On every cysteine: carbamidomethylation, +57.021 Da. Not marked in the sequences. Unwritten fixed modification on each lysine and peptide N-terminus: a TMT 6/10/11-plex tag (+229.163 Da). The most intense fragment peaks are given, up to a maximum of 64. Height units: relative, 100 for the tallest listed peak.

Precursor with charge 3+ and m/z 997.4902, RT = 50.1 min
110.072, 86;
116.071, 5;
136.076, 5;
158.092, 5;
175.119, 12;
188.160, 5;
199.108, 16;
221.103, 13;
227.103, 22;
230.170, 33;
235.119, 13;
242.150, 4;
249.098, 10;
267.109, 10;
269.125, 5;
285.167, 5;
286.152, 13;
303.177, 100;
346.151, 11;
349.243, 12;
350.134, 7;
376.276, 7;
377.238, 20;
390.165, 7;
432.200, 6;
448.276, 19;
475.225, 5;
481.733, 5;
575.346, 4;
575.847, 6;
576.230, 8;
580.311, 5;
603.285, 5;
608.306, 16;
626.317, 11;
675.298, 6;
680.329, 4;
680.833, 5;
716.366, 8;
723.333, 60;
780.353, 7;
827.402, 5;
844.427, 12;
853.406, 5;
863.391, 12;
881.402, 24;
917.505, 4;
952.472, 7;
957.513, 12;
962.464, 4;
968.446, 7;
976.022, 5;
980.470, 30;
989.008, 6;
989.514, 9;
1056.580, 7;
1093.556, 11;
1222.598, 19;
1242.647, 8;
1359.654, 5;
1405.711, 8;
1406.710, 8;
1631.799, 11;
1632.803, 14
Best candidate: FACN[Deamidated]GTVIEHPEYGEVIQLQGDQR (99%)
Mods: deamidation on N4
Error: +1.5 ppm
Backbone bonds with an ion: 20 of 23
Observed mass: 2989.449 Da
Order not fixed by the main ion series: P11-E12, G14-E15, G21-D22
Matched peaks: 110.072 = immonium H, 136.076 = immonium Y, 158.092 = y1-NH3, 175.119 = y1, 199.108 = internal PE-CO, 227.103 = internal PE, 230.170 = intact tag, 235.119 = internal HP, 242.150 = internal IQ, 249.098 = internal EH-H2O, 267.109 = internal EH, 285.167 = y2-H2O, 286.152 = y2-NH3, 303.177 = y2, 349.243 = a1, 350.134 = internal EYG, 377.238 = b1, 390.165 = internal PEY, 448.276 = b2, 475.225 = y4, 576.230 = internal PEYGE, 580.311 = a3, 603.285 = y5, 608.306 = b3, 675.298 = internal PEYGEV, 680.329 = b10^2+, 680.833 = b10^2+ isotope, 716.366 = y6, 723.333 = b4, 780.353 = b5, 827.402 = y7-NH3, 844.427 = y7, 853.406 = a6, 863.391 = b6-H2O, 881.402 = b6, 952.472 = a7, 957.513 = y8, 962.464 = b7-H2O, 980.470 = b7, 1056.580 = y9, 1093.556 = b8, 1222.598 = b9, 1242.647 = y11, 1359.654 = b10, 1405.711 = y12, 1406.710 = y12 isotope, 1631.799 = y14, 1632.803 = y14 isotope

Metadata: The material is from Mus musculus. Conditions of this sample: strain: C57BL/6 background; material: tibialis anterior muscle; health: mixed: healthy and Duchenne muscular dystrophy models; time: 80 weeks of age; multiplexed genotypes: wild type, mdx, mdx52 (3 mice each); fraction: IEF fraction 15. Protease used: trypsin. Tandem mass spectra were obtained on Q Exactive by means of HCD fragmentation.